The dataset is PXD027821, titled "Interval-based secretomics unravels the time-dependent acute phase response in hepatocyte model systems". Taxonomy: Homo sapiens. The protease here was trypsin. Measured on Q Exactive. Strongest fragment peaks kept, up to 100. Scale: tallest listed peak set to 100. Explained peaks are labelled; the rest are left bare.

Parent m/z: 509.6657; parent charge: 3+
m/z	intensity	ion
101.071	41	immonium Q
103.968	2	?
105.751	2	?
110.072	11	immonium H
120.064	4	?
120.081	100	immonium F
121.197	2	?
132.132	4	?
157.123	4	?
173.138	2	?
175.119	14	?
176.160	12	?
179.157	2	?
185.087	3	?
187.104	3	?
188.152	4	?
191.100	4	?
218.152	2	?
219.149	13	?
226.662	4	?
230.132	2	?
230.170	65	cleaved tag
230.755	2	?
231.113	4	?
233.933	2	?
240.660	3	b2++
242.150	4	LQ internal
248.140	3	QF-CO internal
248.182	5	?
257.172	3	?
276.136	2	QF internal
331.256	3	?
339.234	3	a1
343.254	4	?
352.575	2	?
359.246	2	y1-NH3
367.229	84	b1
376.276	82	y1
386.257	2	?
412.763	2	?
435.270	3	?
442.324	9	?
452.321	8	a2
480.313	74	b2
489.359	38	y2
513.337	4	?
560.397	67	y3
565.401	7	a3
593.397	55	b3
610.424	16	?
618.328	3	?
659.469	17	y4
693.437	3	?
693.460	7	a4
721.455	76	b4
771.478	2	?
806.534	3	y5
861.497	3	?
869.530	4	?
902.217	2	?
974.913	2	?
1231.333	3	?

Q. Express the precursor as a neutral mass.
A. Result 1525.975 Da; calc: (m/z − 1.00728) × 3.

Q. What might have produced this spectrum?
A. [TMT6plex]-HILQFVAIK[TMT6plex] - 99%

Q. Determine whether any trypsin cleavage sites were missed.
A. None were missed.

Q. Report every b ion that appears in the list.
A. b1, b2, b3 and b4.

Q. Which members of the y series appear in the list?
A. y1, y2, y3, y4 and y5.

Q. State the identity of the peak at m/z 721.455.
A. Ion: b4. m/z: 721.455. Corresponds to the first 4 residues (HILQ), charge 1+.